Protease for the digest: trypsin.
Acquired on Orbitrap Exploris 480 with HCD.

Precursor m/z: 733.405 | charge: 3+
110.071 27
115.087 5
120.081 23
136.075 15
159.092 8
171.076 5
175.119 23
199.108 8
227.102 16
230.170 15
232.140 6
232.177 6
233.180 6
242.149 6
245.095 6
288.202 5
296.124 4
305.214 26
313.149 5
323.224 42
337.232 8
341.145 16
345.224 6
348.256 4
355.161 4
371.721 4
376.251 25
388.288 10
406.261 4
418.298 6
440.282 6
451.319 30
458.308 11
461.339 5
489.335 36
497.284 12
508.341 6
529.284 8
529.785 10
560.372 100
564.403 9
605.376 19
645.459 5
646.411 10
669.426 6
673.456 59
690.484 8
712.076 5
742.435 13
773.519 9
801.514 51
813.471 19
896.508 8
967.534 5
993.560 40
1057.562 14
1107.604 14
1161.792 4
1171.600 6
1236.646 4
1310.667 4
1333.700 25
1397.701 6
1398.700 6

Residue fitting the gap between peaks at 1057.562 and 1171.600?
The distance between the peaks is 114.038, which fits the residue mass of asparagine (N), 114.043.

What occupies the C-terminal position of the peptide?
Arginine, written R.

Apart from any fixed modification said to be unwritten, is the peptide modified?
Reportable modification: yes; a TMTpro tag on the N-terminus and oxidation on M10.

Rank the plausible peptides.
(+304.21)-AIALQPENPM(+15.99)AHFLLGR [99%]

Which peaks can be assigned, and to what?
H immonium 110.071; F immonium 120.081; y1 175.119; internal-PE-CO 199.108; internal-PE 227.102; y2 232.140; internal-LQ 242.149; internal-PM(+15.99) 245.095; tag ion 305.214; internal-PEN 341.145; y3 345.224; a1 348.256; internal-QPE 355.161; y6++ 371.721; b1 376.251; y4 458.308; a2 461.339; b2 489.335; y9-CH4SO++ 497.284; y9++ 529.284; b3 560.372; y5 605.376; a4 645.459; b4 673.456; precursor-CH4SO+++ 712.076; y6 742.435; a5 773.519; b5 801.514; y7 813.471; y8-CH4SO 896.508; y9-CH4SO 993.560; y9 1057.562; y10-CH4SO 1107.604; y10 1171.600; y11-CH4SO 1236.646; y12-CH4SO 1333.700; y12 1397.701; y12 isotope 1398.700

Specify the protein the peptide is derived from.
Regulator of microtubule dynamics protein 3 (RMDN3, Q96TC7), residues 355 to 371.

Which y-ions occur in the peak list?
y1, y2, y3, y4, y5, y6, y7, y9, y10 and y12.